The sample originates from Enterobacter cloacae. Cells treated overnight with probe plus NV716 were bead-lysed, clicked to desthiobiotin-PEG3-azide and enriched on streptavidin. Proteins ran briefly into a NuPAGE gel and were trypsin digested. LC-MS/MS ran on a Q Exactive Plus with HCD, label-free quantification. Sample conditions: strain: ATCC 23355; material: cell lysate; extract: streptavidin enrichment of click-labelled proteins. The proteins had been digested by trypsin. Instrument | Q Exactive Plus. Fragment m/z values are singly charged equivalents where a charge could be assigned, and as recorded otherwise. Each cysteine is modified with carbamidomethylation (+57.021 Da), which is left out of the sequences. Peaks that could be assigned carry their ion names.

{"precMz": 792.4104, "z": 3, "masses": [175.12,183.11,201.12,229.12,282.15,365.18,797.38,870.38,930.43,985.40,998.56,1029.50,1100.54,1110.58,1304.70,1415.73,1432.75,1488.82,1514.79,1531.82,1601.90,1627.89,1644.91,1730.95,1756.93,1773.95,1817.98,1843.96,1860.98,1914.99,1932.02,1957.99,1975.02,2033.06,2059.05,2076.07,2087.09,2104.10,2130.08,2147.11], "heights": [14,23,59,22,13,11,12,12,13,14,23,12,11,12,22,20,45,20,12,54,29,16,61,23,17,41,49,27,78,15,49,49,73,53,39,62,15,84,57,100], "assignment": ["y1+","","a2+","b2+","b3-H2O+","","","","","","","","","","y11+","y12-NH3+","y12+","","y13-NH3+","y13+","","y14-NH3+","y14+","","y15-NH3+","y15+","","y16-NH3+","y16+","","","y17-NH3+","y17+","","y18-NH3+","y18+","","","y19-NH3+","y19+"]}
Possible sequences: {"EVATNSELVQSGK(carb)SEISELRR": "40%"}